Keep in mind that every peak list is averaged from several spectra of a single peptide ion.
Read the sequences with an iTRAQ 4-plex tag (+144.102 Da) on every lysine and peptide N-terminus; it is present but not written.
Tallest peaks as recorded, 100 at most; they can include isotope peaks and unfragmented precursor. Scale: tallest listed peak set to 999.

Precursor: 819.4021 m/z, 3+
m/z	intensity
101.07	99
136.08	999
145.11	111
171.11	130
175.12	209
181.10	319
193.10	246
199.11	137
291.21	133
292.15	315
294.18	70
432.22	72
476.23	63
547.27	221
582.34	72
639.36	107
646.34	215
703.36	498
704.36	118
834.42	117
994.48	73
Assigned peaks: 175.12 = y1+ +R; 432.22 = y3+ +QE; 834.42 = y7+; 292.15 = b1+ +M[+15.9949]; 476.23 = b3+ +PS; 547.27 = b4+ +A; 646.34 = b5+ +V; 703.36 = b6+ +G; 994.48 = b8+ +YQ; 582.34 = b5-CH4SO+; 639.36 = b6-CH4SO+; 171.11 = int. AV; 181.10 = int. PT-H2O; 199.11 = int. PT; 101.07 = imm. Q; 136.08 = imm. Y; 145.11 = tag ion; 704.36 = b6+ isotope
Sequence: M[+15.9949]PSAVGYQPTLSTEMGTLQER, 0.90
Monoisotopic mass: 2455.1845 Da
Explained intensity: 90%
Cleavages seen: 9 of 20
Order taken from the database: P2-S3, Y7-Q8, P9-E14, M15-L18, Q19-E20

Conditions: The sample was prepared from Arabidopsis thaliana. Fragmentation method: HCD.